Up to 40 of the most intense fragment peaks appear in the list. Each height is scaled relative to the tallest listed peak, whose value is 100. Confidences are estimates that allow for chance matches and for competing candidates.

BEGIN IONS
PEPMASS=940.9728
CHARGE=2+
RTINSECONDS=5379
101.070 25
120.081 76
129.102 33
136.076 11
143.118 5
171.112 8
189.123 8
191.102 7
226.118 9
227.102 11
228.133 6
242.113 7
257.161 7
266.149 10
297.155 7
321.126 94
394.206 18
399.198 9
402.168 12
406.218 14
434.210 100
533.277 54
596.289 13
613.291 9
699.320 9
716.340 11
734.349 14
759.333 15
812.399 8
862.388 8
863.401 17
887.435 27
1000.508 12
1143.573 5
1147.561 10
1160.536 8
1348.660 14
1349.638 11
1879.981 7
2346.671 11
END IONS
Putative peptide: (ac)-MFLVNSFLKGGGGGGGGGGLG, fairly confident, 90%
Error: +3.2 ppm | Bond coverage: 8 of 20 | From protein: Calpain small subunit 1 (Capns1, O88456) | Protein positions: 1-21
Matched peaks:
ion	m/z
y2	189.12
y12	759.33
y13	887.44
y14	1000.51
y17	1348.66
b2	321.13
b3	434.21
b4	533.28
b6	734.35
y2-H2O	171.11
y3-H2O	228.13
b6-H2O	716.34
b7-H2O	863.40
a3	406.22
imm. F	120.08

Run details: The specimen is from Mus musculus. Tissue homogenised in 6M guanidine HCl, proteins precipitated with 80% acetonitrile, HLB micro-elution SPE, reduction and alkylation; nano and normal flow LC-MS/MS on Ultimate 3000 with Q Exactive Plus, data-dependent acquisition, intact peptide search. Sample details: extract: 80% acetonitrile supernatant, HLB solid phase extraction, reduced and alkylated peptides. There was no protease digestion in this experiment.